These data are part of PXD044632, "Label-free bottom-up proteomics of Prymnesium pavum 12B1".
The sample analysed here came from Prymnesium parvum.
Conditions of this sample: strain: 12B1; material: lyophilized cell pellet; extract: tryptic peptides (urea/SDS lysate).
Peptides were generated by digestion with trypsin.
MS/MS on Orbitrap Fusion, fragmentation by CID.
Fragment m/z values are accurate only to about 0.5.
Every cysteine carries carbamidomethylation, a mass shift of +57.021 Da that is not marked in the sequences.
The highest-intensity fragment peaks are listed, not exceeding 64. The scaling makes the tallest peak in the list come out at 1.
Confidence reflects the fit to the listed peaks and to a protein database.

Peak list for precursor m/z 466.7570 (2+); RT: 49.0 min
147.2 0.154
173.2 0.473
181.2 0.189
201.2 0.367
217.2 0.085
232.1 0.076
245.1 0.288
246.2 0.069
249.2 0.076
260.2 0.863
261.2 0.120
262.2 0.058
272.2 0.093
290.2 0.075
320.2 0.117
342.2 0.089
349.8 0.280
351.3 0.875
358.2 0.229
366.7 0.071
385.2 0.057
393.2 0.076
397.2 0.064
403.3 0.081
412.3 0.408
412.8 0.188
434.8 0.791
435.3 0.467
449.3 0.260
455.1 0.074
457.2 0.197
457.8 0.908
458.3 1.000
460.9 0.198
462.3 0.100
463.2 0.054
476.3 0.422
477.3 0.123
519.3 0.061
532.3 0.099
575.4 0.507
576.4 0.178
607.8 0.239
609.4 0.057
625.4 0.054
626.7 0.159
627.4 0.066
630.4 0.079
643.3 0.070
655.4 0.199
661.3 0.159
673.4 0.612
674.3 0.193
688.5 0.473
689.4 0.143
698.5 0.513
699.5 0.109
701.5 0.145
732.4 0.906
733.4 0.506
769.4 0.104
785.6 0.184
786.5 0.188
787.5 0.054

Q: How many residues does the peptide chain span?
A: 8 amino acid residues.

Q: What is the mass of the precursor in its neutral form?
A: Computed: 931.499 Da. Method: (m/z − 1.00728) × 2.

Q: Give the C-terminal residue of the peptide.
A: Lysine (K).

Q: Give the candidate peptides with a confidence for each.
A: M(+15.99)PLVSELK
Assignment confidence: confident, 99%

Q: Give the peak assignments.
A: 147.2 is y1, 217.2 is a2, 245.1 is b2, 260.2 is y2, 358.2 is b3, 393.2 is y7 2+, 457.2 is b4, 457.8 is prec-H2O 2+, 476.3 is y4, 477.3 is y4 M+1, 575.4 is y5, 576.4 is y5 M+1, 655.4 is b6-H2O, 673.4 is b6, 674.3 is b6 M+1, 688.5 is y6, 689.4 is y6 M+1, 785.6 is y7, 786.5 is b7, 787.5 is b7 M+1

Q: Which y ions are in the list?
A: y1, y2, y4, y5, y6 and y7.